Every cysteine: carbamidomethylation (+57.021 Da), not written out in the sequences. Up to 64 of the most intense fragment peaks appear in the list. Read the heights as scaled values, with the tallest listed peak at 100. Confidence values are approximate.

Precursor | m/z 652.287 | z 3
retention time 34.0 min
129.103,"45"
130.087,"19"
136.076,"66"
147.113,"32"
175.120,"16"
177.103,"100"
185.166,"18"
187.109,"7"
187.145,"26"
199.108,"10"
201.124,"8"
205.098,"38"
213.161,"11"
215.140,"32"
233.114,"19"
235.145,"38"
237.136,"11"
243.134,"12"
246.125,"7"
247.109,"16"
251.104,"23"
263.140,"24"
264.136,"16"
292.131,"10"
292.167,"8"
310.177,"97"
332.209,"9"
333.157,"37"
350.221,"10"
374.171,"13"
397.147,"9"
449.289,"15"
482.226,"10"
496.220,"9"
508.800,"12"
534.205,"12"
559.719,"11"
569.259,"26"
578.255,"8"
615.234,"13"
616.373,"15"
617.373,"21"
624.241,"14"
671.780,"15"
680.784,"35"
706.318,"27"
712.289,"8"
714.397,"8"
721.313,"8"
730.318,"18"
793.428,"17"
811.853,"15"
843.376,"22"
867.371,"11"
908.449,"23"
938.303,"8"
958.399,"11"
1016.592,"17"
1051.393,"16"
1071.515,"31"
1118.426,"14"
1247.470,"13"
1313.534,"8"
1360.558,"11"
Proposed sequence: GFQYVLECDHHSGDYK
Match confidence: 99%
Other contenders: none found
Mods: only the fixed ones; Formula: C86H119N23O28S; Monoisotopic mass: 1953.8316 Da; From protein: Beta-crystallin A4 (CRYBA4, P53673); Organism: Homo sapiens; Neutral mass: 1953.839 Da; Order taken from the database: G1-F2, G13-D14
Fragment assignments:
129.103,"45" = y1-H2O
130.087,"19" = y1-NH3
136.076,"66" = imm Y
147.113,"32" = y1
175.120,"16" = none
177.103,"100" = a2
185.166,"18" = VL-CO internal
187.109,"7" = none
187.145,"26" = none
199.108,"10" = none
201.124,"8" = none
205.098,"38" = b2
213.161,"11" = VL internal
215.140,"32" = LE-CO internal
233.114,"19" = none
235.145,"38" = YV-CO internal
237.136,"11" = none
243.134,"12" = LE internal
246.125,"7" = none
247.109,"16" = none
251.104,"23" = none
263.140,"24" = YV internal
264.136,"16" = QY-CO internal
292.131,"10" = QY internal
292.167,"8" = y2-H2O
310.177,"97" = y2
332.209,"9" = none
333.157,"37" = b3
350.221,"10" = none
374.171,"13" = none
397.147,"9" = HSGD internal
449.289,"15" = none
482.226,"10" = y4
496.220,"9" = b4
508.800,"12" = none
534.205,"12" = none
559.719,"11" = y9++
569.259,"26" = y5
578.255,"8" = b5-NH3
615.234,"13" = y10-H2O++
616.373,"15" = none
617.373,"21" = none
624.241,"14" = y10++
671.780,"15" = y11-H2O++
680.784,"35" = y11++
706.318,"27" = y6
712.289,"8" = none
714.397,"8" = none
721.313,"8" = y12-H2O++
730.318,"18" = y12++
793.428,"17" = none
811.853,"15" = y13++
843.376,"22" = y7
867.371,"11" = y14-NH3++
908.449,"23" = none
938.303,"8" = none
958.399,"11" = y8
1016.592,"17" = none
1051.393,"16" = none
1071.515,"31" = none
1118.426,"14" = y9
1247.470,"13" = y10
1313.534,"8" = none
1360.558,"11" = y11

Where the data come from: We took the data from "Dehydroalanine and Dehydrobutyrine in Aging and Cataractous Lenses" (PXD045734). Material from Homo sapiens was analysed. The sample: material: lens fiber cells; extract: urea-insoluble fraction; lens region: outer nucleus. Digestion was done with trypsin. Instrument and fragmentation method: Q Exactive, HCD.